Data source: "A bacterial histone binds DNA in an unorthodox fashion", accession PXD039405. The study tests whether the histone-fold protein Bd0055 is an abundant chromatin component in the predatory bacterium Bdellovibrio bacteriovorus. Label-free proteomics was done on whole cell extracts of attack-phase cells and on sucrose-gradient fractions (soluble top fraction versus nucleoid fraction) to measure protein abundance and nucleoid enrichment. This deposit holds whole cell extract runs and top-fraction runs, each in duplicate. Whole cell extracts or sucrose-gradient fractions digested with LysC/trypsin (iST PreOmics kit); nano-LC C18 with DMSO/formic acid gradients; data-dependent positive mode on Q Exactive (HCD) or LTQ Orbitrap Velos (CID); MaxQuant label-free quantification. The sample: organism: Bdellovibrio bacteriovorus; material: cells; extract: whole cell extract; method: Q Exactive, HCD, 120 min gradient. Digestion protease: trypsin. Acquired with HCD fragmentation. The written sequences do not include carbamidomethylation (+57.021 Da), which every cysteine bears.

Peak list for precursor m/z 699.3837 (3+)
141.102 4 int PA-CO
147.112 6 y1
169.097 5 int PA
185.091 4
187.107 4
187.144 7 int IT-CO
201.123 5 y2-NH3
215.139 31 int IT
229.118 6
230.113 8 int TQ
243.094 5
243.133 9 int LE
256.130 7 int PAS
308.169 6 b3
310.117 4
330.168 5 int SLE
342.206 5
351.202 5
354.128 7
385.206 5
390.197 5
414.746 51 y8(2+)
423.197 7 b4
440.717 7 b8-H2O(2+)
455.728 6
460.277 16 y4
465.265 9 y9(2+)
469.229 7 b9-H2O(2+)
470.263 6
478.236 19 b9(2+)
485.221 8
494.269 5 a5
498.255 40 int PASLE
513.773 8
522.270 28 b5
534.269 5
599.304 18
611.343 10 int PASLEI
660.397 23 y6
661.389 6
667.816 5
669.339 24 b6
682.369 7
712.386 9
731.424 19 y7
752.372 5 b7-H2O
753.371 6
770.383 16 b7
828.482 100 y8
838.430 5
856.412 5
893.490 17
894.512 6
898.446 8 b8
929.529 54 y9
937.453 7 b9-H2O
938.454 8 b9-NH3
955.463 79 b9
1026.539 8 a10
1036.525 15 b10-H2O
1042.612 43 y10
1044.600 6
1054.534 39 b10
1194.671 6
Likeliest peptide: LGHDVFTQGVITPASLEIAK (firm)
PTMs: none
Mass error: -1.0 ppm
Explained intensity: 80%
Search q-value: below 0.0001
Protein's organism: Bdellovibrio bacteriovorus